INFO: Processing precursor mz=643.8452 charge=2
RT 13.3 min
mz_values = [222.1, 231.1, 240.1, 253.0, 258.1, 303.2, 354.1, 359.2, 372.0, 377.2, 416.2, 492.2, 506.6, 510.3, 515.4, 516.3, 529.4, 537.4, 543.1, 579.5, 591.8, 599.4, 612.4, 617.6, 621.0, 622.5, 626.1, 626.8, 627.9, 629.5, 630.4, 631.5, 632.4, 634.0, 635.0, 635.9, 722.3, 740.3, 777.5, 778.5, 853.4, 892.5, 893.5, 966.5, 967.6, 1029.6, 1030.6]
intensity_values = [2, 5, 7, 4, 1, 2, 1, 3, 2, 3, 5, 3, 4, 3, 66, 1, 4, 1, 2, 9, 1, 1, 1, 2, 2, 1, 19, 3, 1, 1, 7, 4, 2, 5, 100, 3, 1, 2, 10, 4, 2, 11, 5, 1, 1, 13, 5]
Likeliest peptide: EKHDFTILQR
Estimated confidence: firm
Alternative assignments: none
Elemental formula: C57H91N17O17 | Intensity explained: 78% | Protein match: Uncharacterized protein (30M24.380, Q586P5) | Species: Trypanosoma brucei | Precursor neutral mass: 1285.676 Da | Order taken from the database: Q9-R10
Matched peaks: 303.2 y2 +QR | 416.2 y3 +L | 529.4 y4 +I | 630.4 y5 +T | 777.5 y6 +F | 892.5 y7 +D | 1029.6 y8 +H | 515.4 y8++ | 579.5 y9++ +K | 510.3 b4 | 240.1 b2-H2O | 377.2 b3-H2O | 492.2 b4-H2O | 740.3 b6-H2O | 853.4 b7-H2O | 966.5 b8-H2O | 635.0 precursor-H2O++ | 631.5 y5 isotope | 778.5 y6 isotope | 893.5 y7 isotope | 1030.6 y8 isotope

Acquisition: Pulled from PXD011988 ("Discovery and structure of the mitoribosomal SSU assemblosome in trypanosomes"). The sample derives from Trypanosoma brucei brucei TREU927. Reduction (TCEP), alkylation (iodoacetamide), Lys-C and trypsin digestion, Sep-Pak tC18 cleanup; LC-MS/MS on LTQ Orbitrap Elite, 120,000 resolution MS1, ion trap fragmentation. Peptides were generated by digestion with trypsin. Instrument = LTQ Orbitrap Elite. Fragment tolerance: 0.5 m/z.